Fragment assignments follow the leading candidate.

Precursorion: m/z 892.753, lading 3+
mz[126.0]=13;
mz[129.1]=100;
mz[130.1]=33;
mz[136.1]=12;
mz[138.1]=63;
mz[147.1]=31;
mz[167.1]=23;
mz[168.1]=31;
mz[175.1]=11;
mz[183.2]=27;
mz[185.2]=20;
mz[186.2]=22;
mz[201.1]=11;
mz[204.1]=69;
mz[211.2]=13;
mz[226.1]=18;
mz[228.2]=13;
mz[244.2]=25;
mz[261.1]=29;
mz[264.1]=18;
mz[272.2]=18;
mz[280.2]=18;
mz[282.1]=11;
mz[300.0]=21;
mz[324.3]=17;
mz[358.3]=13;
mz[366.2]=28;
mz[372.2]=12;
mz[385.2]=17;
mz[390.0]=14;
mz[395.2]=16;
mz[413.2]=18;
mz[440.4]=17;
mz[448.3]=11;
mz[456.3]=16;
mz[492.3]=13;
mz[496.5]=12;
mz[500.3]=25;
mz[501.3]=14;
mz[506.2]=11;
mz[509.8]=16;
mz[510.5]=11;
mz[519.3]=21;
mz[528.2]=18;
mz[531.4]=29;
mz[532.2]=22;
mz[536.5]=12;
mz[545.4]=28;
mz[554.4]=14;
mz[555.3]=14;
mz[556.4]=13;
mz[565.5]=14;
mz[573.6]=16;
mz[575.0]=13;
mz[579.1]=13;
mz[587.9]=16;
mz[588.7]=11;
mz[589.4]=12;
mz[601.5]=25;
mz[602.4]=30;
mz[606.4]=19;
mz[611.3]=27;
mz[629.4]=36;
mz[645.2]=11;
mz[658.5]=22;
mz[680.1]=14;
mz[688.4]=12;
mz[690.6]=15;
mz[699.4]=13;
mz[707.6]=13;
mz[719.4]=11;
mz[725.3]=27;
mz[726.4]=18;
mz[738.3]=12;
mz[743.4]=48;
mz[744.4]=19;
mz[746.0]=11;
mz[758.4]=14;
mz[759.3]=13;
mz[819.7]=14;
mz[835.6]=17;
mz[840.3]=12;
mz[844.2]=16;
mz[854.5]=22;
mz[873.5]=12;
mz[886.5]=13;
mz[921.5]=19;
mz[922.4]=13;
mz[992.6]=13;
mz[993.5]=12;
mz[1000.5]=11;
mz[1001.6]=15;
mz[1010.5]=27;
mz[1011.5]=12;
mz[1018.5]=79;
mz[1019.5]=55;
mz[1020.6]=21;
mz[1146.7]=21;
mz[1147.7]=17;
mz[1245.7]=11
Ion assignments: {"y_1-H2O": 129.1, "y_9": 1018.5, "y_9 M+1": 1019.5, "b_7": 743.4, "b_6": 629.4, "y_1": 147.1, "y_2": 261.1, "b_10-H3PO4": 1010.5, "b_7-H2O": 725.3, "y_2-NH3": 244.2, "y_10": 1146.7, "y_4": 519.3, "y_8": 921.5, "y_5": 606.4, "b_7 M+1": 744.4, "b_5": 528.2, "y_10 M+1": 1147.7, "y_12++": 680.1, "y_8 M+1": 922.4, "b_7++ or y_3-H2O": 372.2, "b_8": 840.3, "b_10-H3PO4 M+1": 1011.5, "y_11": 1245.7, "y_9-H2O": 1000.5, "y_6": 719.4}
Best candidate: TSSDHTNPTS[Phospho]PLLVKPSDLSEENK (very likely); TSSDHTNPT[Phospho]SPLLVKPSDLSEENK (long shot)
PTMs: phosphorylation on S10
Molecular formula: C109H179N30O46P
Explained intensity: 34%
Cleavages seen: 14 of 23
Protein: RalBP1-associated Eps domain-containing protein 1 (Reps1, O54916)

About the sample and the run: The sample was prepared from Mus musculus. For these measurements the instrument was Orbitrap Fusion Lumos. MS2 resolution: low (0.5 m/z tolerance).